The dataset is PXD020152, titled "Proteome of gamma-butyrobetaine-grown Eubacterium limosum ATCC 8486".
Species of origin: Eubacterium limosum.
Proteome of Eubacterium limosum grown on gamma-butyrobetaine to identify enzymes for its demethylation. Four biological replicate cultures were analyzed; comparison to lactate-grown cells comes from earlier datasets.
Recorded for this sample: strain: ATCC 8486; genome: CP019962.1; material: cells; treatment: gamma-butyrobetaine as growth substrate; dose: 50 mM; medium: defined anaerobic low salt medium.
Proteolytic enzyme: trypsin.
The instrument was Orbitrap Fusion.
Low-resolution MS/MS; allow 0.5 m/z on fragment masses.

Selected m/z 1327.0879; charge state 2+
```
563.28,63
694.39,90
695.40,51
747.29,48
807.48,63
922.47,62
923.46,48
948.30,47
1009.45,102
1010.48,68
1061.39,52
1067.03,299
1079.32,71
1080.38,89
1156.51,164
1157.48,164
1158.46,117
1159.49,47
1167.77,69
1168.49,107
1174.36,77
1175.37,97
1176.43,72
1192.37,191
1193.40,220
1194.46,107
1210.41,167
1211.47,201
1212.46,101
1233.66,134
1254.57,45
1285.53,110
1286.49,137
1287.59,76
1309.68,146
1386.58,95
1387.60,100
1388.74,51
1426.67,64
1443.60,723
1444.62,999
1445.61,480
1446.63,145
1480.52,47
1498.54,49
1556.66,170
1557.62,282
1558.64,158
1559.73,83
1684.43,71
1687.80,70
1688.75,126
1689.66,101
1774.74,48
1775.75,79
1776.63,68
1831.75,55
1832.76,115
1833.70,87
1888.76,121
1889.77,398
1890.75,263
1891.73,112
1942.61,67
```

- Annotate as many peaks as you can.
  563.28  y5
694.39  y6 +M
807.48  y7 +I
922.47  y8 +D
1009.45  y9 +S
1156.51  y10 +F
1285.53  y11 +E
1386.58  y12 +T
1443.60  y13 +G
1556.66  y14 +I
1687.80  y15 +M
1774.74  y16 +S
1831.75  y17 +G
1888.76  y18 +G
1210.41  b12
1426.67  y13-NH3
747.29  b7-H2O
948.30  b10-H2O
1079.32  b11-H2O
1192.37  b12-H2O
1480.52  b15-NH3
695.40  y6 isotope
1010.48  y9 isotope
1387.60  y12 isotope

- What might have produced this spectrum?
  TSMSDGWGGSMIGTEFSDIMYGVPK
How sure: 99%